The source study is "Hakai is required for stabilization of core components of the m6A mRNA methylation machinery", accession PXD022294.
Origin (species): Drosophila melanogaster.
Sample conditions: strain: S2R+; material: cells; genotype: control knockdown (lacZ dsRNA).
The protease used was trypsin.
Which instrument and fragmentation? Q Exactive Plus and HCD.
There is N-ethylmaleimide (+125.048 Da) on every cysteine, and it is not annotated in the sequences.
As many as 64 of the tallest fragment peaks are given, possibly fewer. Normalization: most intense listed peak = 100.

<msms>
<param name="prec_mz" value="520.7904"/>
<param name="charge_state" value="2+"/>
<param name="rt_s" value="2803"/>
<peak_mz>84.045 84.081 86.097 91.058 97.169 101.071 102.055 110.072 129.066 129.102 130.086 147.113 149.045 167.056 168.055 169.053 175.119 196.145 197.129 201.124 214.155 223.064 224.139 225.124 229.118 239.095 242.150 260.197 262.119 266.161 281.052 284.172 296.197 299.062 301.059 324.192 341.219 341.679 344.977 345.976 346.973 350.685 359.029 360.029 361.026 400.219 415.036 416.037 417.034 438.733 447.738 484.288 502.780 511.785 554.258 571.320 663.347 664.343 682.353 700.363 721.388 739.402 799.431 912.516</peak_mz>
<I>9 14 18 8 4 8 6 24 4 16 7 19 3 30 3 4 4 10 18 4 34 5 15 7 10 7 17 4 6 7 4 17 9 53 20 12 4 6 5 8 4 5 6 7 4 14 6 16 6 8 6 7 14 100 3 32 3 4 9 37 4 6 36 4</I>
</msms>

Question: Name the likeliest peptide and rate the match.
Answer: QLVESSLHK
ID confidence: high, 99%

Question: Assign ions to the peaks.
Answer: 147.113 y1 | 284.172 y2 | 484.288 y4 | 571.320 y5 | 700.363 y6 | 350.685 y6^2 | 799.431 y7 | 400.219 y7^2 | 912.516 y8 | 242.150 b2 | 341.219 b3 | 447.738 b8^2 | 129.102 y1-H2O | 130.086 y1-NH3 | 266.161 y2-H2O | 682.353 y6-H2O | 341.679 y6-H2O^2 | 224.139 b2-H2O | 225.124 b2-NH3 | 324.192 b3-NH3 | 739.402 b7-H2O | 438.733 b8-H2O^2 | 101.071 a1 | 214.155 a2 | 511.785 parent-H2O^2 | 201.124 internal-SL | 229.118 internal-VE | 84.045 Imm-E-H2O | 84.081 Imm-K-NH3 | 86.097 Imm-L/I | 102.055 Imm-E | 110.072 Imm-H